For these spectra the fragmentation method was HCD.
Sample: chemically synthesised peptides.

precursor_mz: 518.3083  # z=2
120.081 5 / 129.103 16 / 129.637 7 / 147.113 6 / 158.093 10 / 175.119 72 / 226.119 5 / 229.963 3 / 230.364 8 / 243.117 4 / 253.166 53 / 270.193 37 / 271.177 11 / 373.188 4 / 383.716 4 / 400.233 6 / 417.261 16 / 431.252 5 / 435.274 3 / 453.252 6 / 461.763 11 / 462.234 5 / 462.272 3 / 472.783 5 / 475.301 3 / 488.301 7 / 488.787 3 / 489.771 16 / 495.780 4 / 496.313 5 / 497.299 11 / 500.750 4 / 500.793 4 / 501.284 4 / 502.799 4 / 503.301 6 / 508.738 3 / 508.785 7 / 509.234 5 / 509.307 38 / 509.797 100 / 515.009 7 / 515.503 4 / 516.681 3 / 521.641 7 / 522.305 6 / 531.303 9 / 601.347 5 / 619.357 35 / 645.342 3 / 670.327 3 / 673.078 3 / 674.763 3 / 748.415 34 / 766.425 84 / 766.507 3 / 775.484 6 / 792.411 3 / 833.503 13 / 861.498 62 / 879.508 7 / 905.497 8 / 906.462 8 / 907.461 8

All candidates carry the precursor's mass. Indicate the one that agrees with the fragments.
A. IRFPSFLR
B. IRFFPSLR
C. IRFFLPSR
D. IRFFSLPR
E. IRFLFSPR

A - IRFPSFLR. The b and y ions that match come to 13 for A, 10 for B, 9 for C, 9 for D and 9 for E.

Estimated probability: 0.99
Interpreted peaks: 175.12 = y1; 435.27 = y3; 522.31 = y4; 619.36 = y5; 766.43 = y6; 383.72 = y6^2; 461.76 = y7^2; 270.19 = b2; 417.26 = b3; 601.35 = b5; 748.42 = b6; 861.50 = b7; 431.25 = b7^2; 158.09 = y1-NH3; 271.18 = y2-NH3; 905.50 = y7-NH3; 453.25 = y7-NH3^2; 253.17 = b2-NH3; 400.23 = b3-NH3; 833.50 = a7; 509.31 = prec-H2O^2; 509.80 = prec-NH3^2; 120.08 = imm F